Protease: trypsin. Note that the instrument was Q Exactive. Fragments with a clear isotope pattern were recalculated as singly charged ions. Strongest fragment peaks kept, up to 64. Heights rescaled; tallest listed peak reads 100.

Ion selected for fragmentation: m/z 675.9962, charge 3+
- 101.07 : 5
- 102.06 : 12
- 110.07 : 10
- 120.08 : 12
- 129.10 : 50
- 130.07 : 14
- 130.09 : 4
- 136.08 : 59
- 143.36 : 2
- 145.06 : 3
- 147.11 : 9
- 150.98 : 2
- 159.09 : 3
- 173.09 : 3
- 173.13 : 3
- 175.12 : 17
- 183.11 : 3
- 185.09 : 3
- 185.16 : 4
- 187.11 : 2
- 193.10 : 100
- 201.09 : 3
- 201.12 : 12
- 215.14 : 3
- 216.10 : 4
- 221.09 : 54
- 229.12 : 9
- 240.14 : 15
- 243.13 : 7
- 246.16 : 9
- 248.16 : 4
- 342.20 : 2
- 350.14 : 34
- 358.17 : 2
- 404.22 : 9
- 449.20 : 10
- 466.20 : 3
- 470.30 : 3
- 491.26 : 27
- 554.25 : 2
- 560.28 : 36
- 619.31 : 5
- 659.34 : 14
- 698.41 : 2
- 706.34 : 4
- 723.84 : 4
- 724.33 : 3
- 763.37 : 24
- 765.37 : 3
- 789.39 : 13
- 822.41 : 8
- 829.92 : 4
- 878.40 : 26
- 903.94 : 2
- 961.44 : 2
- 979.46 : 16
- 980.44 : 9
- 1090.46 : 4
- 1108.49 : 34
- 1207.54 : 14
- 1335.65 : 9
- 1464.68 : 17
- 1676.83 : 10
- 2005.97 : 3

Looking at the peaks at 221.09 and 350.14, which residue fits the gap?
Taking the difference yields 129.05, in agreement with glutamate (E), residue mass 129.04.

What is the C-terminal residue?
Arginine, symbol R.

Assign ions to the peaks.
imm. Q = 101.07, imm. E = 102.06, imm. Y = 136.08, internal GS = 145.06, internal AT = 173.09, y1+ = 175.12, a2+ = 193.10, internal EV-CO = 201.12, internal IE-CO = 215.14, internal SQ = 216.10, b2+ = 221.09, internal EV = 229.12, internal IE = 243.13, internal EVI = 342.20, b3+ = 350.14, y4+ = 404.22, b4+ = 449.20, internal VIEK = 470.30, y5+ = 491.26, y6+ = 619.31, y7+ = 706.34, y14-H2O++ = 723.84, y14-NH3++ = 724.33, y8+ = 763.37, y15++ = 789.39, y16-H2O++ = 829.92, y9+ = 878.40, y10-H2O+ = 961.44, y10+ = 979.46, y11-H2O+ = 1090.46, y11+ = 1108.49, y12+ = 1207.54, y13+ = 1335.65, y14+ = 1464.68, y16+ = 1676.83

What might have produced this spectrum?
GYEVIEKVETN[Deamidated]GSQSGATR (0.99)

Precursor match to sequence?
Calc. m/z 675.9956, error +0.8 ppm.